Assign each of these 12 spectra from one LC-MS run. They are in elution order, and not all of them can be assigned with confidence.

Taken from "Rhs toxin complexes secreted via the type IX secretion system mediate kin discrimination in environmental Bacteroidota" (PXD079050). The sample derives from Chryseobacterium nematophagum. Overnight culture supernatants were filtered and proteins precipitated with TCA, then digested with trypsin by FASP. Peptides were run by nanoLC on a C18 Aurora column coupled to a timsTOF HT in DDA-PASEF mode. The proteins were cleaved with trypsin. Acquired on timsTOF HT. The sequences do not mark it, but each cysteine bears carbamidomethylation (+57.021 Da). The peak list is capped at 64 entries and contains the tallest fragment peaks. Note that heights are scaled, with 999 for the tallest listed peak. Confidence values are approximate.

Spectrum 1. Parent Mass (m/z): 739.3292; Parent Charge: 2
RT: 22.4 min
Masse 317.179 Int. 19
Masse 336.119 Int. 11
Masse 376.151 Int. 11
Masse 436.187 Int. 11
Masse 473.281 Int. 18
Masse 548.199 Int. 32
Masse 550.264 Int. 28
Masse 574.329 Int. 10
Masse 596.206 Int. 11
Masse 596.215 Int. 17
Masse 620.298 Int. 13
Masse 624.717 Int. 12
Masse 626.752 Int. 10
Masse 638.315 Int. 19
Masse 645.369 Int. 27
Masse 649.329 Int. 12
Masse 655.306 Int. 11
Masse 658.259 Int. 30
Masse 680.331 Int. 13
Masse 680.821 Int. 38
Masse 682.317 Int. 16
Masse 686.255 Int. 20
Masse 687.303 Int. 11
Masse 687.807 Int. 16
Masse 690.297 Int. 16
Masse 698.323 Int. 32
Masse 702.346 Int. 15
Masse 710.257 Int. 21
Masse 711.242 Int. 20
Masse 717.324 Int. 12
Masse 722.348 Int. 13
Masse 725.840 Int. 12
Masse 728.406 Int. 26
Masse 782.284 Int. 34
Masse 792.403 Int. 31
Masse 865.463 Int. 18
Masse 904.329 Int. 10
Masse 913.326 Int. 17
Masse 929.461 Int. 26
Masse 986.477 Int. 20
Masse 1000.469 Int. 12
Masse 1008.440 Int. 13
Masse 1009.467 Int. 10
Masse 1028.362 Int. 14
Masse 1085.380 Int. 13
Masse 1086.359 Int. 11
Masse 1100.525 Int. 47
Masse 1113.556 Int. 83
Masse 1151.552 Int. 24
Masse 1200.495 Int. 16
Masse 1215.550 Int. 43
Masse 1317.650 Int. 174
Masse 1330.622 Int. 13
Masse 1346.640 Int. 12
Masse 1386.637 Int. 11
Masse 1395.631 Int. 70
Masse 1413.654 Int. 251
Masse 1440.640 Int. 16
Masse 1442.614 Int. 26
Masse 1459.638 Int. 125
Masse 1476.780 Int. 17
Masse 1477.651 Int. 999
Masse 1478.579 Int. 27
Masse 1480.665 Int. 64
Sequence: DFDNGHM[+15.9949]ATINAR, 0.90
Ions assigned:
1477.651 → precursor
1100.525 → y10
1215.550 → y11
792.403 → y7
658.259 → a6
645.369 → y6
728.406 → y7-CH4SO
929.461 → y8
1151.552 → y11-CH4SO
986.477 → y9
686.255 → b6
473.281 → y4
865.463 → y8-CH4SO
574.329 → y5
904.329 → b8

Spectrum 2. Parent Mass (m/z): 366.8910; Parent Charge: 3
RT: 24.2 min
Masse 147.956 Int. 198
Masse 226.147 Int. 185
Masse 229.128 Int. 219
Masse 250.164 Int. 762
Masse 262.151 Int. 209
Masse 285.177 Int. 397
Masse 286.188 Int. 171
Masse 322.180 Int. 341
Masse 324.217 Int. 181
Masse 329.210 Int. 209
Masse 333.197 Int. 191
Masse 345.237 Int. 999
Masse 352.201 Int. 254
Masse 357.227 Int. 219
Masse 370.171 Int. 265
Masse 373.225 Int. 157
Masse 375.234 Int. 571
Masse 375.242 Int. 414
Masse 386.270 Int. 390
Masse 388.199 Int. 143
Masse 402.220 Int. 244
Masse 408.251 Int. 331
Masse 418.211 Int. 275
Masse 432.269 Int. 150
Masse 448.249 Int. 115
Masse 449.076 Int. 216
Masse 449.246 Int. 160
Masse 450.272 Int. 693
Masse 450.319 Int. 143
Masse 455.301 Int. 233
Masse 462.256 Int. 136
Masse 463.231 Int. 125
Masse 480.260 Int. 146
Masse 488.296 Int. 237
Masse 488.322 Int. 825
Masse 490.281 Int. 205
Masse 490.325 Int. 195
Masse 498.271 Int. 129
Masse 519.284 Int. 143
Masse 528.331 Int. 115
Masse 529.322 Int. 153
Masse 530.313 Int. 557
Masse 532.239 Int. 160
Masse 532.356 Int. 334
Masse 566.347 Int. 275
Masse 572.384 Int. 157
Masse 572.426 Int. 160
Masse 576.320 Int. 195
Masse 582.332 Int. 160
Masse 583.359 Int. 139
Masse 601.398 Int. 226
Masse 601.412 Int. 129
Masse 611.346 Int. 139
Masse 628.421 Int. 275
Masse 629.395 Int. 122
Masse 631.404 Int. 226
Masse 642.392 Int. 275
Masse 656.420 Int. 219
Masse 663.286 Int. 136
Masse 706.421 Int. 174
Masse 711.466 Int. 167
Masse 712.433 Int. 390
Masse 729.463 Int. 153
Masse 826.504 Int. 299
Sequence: GSKPQIIISR, 0.99
Ions assigned:
488.322 → y4
375.234 → y3
712.433 → y6-NH3
826.504 → y7
352.201 → b4-H2O
601.398 → y5
357.227 → y3-H2O
262.151 → y2
706.421 → b7-H2O
729.463 → y6
480.260 → b5-H2O
583.359 → a6
611.346 → b6
498.271 → b5

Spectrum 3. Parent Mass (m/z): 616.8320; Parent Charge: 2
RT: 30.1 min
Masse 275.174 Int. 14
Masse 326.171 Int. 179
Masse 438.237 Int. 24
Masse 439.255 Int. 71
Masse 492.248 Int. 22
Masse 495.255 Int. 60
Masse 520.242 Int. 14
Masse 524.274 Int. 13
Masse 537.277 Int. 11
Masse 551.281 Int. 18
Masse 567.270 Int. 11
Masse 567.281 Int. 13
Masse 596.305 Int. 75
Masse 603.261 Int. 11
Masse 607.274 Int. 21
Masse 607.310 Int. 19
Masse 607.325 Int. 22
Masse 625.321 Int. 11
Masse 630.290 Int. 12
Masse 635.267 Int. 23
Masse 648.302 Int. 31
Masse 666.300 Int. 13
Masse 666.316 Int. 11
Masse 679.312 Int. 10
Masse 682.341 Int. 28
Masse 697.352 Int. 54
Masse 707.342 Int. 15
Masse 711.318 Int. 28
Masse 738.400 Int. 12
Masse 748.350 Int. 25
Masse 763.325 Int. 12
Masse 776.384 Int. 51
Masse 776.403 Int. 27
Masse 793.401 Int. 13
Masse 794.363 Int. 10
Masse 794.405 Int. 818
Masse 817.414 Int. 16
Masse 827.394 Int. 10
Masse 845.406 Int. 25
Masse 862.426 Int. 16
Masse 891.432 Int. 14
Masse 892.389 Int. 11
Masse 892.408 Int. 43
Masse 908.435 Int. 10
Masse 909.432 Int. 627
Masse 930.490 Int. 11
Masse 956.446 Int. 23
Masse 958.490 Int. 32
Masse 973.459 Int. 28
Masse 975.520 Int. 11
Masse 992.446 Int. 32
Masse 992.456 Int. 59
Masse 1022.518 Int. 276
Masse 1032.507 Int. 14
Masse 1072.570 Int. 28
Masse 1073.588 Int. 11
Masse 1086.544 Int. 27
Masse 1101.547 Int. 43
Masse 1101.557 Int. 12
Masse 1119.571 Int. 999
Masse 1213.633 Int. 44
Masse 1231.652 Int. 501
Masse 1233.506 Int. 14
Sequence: IPIDPTTGYQK, 0.99
Ions assigned:
1119.571 → y10
794.405 → y7
909.432 → y8
1022.518 → y9
326.171 → internal-PID
596.305 → y5
439.255 → b4
495.255 → y4
697.352 → y6
892.408 → y8-NH3
958.490 → b9
648.302 → internal-PTTGYQ
1086.544 → b10
776.403 → y7-H2O
438.237 → y3
551.281 → y10-H2O 2+
520.242 → internal-PTTGY
275.174 → y2
524.274 → internal-PIDPT
1101.557 → y10-H2O
738.400 → b7
930.490 → a9
625.321 → internal-PIDPTT

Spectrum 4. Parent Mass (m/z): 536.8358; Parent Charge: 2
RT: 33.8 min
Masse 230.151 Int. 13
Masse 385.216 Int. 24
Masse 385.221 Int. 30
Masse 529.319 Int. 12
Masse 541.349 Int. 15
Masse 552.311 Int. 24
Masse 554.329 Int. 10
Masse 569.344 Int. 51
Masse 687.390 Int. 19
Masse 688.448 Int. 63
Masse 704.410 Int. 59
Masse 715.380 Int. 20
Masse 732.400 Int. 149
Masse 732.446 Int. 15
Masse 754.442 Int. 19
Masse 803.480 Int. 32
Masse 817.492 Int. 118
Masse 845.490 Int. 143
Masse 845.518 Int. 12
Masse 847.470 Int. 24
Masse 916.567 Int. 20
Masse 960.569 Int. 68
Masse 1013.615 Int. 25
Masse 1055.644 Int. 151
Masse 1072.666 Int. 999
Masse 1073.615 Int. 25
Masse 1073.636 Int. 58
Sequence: unidentified

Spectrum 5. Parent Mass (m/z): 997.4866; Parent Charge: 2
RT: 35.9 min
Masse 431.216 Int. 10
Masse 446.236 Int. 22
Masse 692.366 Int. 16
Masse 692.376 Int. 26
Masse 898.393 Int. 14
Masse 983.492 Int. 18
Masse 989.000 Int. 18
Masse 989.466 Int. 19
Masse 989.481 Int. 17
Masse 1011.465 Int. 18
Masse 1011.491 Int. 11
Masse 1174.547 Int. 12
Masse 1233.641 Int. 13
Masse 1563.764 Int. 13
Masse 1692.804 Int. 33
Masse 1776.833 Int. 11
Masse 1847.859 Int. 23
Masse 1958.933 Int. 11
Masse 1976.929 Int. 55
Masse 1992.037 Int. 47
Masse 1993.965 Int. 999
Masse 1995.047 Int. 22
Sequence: STIEQSDHLYQFVNNAK, 0.90
Ions assigned:
1993.965 → precursor
1692.804 → y14
692.376 → y6
1847.859 → b16
446.236 → y4
983.492 → y8
1011.465 → b9
898.393 → b8
1233.641 → y10
1563.764 → y13
1174.547 → b10
1776.833 → b15
431.216 → b4

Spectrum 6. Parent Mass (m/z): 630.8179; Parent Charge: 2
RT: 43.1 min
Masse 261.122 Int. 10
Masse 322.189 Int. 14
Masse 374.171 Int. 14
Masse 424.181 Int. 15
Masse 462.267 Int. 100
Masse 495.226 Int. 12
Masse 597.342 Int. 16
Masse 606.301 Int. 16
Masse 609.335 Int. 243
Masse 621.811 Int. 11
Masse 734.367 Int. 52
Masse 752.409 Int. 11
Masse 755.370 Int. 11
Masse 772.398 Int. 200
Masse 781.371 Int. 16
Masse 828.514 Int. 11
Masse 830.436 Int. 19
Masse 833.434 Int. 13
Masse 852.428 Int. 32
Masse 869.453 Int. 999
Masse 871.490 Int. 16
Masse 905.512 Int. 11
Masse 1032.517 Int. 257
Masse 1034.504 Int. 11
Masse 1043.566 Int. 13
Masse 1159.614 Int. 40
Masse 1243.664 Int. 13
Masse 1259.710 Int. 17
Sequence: EVYPYFSLSR, 0.99
Ions assigned:
869.453 → y7
1032.517 → y8
609.335 → y5
772.398 → y6
462.267 → y4
852.428 → y7-NH3
374.171 → b3-H2O
495.226 → internal-PYFS
621.811 → precursor-H2O 2+
755.370 → y6-NH3
261.122 → internal-YP

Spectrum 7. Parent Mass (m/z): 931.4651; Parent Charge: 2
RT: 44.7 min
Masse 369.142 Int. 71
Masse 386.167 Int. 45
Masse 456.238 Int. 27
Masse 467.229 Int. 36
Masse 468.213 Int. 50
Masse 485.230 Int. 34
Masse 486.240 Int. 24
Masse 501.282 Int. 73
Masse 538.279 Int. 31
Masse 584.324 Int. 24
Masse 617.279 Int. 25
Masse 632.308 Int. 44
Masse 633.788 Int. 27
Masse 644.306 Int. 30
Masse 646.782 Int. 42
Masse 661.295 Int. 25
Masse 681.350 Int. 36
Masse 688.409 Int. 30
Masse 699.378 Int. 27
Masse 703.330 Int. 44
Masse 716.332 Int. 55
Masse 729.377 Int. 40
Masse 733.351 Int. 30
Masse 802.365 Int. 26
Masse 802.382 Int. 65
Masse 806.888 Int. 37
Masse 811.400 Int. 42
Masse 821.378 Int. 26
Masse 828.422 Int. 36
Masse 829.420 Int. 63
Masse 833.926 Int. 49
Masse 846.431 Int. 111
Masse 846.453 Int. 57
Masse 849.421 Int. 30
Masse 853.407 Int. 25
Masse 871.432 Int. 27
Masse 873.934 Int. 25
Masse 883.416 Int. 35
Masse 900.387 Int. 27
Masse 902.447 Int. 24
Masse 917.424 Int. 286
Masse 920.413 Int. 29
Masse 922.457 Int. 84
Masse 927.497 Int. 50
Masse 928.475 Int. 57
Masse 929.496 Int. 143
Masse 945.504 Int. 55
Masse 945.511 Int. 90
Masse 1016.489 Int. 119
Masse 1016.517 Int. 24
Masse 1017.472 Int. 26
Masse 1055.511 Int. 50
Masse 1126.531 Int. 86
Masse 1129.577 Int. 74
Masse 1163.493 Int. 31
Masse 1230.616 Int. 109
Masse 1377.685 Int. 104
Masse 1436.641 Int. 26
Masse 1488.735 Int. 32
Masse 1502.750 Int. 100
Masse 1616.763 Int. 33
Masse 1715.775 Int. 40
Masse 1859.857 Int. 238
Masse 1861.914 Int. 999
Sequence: QEQVFTLVPDNESDLK, 0.90
Ions assigned:
1861.914 → precursor
917.424 → y8
1016.489 → y9
846.431 → b7
1230.616 → y11
1377.685 → y12
922.457 → precursor-H2O 2+
1129.577 → y10
369.142 → b3-NH3
829.420 → b7-NH3
928.475 → b8-NH3
716.332 → b6-NH3
945.504 → b8
468.213 → b4-NH3
927.497 → b8-H2O
386.167 → b3
632.308 → b5
467.229 → b4-H2O
828.422 → b7-H2O
485.230 → b4
733.351 → b6
900.387 → y8-NH3
802.365 → y7-H2O

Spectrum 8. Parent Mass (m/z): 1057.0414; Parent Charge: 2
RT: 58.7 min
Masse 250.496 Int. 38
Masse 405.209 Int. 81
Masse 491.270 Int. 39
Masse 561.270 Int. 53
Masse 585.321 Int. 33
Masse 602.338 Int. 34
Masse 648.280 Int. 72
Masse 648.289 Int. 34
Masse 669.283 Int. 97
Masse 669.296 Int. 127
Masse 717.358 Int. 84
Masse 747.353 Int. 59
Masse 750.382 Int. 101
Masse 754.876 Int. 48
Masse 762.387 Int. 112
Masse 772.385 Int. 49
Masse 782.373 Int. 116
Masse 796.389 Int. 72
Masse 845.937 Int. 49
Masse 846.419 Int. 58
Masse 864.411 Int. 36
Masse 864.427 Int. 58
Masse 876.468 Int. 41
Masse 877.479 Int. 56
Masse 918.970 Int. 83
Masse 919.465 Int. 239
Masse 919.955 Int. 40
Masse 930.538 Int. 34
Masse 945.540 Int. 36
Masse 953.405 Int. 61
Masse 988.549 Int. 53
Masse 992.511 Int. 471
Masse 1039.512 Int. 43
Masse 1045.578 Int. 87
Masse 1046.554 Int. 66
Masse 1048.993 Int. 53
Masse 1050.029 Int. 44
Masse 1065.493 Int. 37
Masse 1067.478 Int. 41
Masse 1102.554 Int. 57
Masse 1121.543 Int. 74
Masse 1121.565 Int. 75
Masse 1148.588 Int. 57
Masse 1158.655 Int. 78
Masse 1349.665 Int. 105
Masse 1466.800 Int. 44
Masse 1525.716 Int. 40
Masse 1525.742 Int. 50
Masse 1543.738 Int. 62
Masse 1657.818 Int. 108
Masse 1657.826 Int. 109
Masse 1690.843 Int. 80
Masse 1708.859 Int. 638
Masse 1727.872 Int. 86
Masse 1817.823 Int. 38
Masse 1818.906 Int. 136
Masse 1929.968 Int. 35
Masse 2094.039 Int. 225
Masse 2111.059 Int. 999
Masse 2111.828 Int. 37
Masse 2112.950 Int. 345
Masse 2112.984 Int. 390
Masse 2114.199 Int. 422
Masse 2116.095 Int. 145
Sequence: IYQPFTNTGVPIIFMDEK, 0.90
Ions assigned:
1708.859 → y15
992.511 → y8
1818.906 → y16-H2O
669.296 → y5
782.373 → y6
750.382 → b6
918.970 → y16 2+
405.209 → b3
1690.843 → y15-H2O
1121.565 → b10
846.419 → b7-H2O
864.427 → b7
1148.588 → y10
561.270 → internal-PFTNT
845.937 → y15-H2O 2+
602.338 → internal-PIIFM

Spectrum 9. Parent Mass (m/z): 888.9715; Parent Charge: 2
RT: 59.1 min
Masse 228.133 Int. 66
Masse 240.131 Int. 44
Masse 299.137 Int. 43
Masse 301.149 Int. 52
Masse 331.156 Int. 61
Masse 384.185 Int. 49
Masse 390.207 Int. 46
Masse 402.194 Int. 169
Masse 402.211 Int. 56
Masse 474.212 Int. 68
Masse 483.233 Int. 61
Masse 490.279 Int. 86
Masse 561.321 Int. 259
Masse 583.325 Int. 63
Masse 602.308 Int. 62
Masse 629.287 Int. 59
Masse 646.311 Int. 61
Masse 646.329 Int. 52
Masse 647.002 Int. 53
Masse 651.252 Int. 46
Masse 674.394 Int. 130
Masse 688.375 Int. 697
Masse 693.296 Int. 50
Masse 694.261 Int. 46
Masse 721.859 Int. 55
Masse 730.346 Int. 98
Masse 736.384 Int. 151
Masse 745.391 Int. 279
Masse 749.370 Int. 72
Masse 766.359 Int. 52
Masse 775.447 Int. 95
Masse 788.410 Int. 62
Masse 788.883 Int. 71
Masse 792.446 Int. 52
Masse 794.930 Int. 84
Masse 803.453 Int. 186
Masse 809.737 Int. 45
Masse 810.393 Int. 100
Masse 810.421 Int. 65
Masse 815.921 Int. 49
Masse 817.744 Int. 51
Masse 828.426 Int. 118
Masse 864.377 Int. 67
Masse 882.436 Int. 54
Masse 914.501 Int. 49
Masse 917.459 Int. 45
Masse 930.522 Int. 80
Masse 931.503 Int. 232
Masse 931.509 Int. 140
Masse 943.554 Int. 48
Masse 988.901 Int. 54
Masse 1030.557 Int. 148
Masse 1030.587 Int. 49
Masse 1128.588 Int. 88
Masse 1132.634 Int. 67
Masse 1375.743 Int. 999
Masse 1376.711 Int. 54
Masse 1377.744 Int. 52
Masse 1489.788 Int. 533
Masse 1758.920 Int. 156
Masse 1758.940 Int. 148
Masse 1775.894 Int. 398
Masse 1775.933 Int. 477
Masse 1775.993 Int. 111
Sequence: STVNPFTVQEIAMALR, 0.99
Ions assigned:
1375.743 → y12
688.375 → y12 2+
1489.788 → y13
745.391 → y13 2+
561.321 → y5
931.503 → y8
803.453 → y7
402.194 → b4
736.384 → y13-H2O 2+
1030.557 → y9
674.394 → y6
828.426 → b8-H2O
730.346 → b7-NH3
490.279 → y4
794.930 → y14 2+
228.133 → internal-VQ
646.311 → b6
629.287 → b6-NH3
384.185 → b4-H2O

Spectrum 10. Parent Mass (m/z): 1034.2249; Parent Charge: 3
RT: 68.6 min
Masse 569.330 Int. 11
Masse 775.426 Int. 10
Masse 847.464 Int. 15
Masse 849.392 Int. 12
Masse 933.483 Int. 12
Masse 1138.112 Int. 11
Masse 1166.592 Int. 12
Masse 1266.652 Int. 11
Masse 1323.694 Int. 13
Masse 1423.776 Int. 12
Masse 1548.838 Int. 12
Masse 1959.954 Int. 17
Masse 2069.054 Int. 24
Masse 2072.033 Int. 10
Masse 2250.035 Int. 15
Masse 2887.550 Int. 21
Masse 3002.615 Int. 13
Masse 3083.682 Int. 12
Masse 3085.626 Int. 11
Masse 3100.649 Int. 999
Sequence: VNELIEEKTHIEIEMGFIKLEVSMLR, 0.60
Ions assigned:
3100.649 → precursor
2887.550 → y24
847.464 → y7
1423.776 → y12
933.483 → b16 2+
1548.838 → b13
1266.652 → y21 2+
569.330 → b5

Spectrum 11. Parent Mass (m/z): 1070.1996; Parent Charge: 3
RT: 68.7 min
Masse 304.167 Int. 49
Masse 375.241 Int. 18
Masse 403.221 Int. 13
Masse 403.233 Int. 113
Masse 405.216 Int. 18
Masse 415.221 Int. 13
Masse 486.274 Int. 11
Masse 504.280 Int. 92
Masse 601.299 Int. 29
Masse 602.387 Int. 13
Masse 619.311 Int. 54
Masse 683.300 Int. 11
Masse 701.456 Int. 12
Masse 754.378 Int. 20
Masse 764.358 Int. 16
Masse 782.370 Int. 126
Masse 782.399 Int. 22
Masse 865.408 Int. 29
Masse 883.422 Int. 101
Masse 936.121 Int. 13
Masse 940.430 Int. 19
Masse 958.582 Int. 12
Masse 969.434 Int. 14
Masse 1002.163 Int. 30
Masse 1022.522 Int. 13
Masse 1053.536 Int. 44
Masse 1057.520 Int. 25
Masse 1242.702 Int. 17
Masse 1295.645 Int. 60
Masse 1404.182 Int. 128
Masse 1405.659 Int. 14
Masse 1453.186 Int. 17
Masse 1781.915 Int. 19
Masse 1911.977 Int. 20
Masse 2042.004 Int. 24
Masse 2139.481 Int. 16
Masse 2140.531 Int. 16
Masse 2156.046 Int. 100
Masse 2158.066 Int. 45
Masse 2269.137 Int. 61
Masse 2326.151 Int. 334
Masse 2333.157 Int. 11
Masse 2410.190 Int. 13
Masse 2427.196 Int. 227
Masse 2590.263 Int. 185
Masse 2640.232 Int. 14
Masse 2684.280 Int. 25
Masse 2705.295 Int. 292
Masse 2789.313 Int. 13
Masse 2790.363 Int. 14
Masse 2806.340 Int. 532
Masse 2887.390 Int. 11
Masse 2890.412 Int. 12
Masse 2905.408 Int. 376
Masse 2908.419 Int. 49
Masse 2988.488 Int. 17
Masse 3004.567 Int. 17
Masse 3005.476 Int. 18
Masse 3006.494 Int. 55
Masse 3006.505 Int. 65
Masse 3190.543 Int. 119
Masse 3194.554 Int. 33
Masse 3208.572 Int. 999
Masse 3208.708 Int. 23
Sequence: GFVVTDYTGINEMVDHGMGDLQQVSALALK, 0.90
Ions assigned:
3208.572 → precursor
2806.340 → y26
2905.408 → y27
2326.151 → y22
2705.295 → y25
2427.196 → y23
2590.263 → y24
782.370 → b7
403.233 → b4
883.422 → b8
2156.046 → y20
504.280 → b5
2269.137 → y21
1295.645 → y24 2+
619.311 → b6
304.167 → b3
1053.536 → b10
1002.163 → y28 3+
865.408 → b8-H2O
601.299 → b6-H2O
2042.004 → y19
754.378 → a7
940.430 → b9
1781.915 → y17
375.241 → a4
1242.702 → y12
764.358 → b7-H2O
602.387 → y6
2789.313 → y26-NH3
2410.190 → y23-NH3
415.221 → internal-VVTD
701.456 → y7
2887.390 → y27-H2O
486.274 → b5-H2O

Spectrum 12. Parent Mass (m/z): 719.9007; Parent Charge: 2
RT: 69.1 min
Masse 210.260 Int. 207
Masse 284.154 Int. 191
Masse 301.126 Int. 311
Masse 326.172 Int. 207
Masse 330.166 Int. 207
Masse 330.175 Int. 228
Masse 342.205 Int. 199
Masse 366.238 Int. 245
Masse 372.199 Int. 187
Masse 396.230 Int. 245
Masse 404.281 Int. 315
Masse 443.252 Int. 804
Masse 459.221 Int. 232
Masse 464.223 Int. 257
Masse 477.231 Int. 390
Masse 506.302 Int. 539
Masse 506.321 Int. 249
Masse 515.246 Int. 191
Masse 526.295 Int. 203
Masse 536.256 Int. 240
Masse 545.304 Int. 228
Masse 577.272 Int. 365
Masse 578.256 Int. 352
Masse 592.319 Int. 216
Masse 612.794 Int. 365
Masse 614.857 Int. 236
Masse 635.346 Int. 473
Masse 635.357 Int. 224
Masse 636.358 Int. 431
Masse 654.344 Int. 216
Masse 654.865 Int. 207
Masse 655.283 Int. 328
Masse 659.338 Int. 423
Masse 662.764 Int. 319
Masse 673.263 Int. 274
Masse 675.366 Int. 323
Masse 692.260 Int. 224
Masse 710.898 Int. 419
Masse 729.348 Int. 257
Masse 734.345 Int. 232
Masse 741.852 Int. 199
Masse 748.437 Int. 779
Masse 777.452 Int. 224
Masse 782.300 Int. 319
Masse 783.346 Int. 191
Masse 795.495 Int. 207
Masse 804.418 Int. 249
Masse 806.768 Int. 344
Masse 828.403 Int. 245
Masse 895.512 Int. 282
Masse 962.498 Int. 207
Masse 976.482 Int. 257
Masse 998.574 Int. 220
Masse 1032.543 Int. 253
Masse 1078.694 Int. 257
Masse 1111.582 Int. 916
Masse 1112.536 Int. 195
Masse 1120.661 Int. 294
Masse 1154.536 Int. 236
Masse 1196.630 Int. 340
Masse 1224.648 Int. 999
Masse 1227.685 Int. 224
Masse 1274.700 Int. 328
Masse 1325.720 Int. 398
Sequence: ITLDTFIEFLAR, 0.99
Ions assigned:
1224.648 → y10
1111.582 → y9
443.252 → b4
748.437 → y6
506.302 → y4
635.346 → y5
710.898 → precursor-H2O 2+
1325.720 → y11
895.512 → y7
654.344 → y11-H2O 2+
330.166 → internal-TLD
526.295 → b5-H2O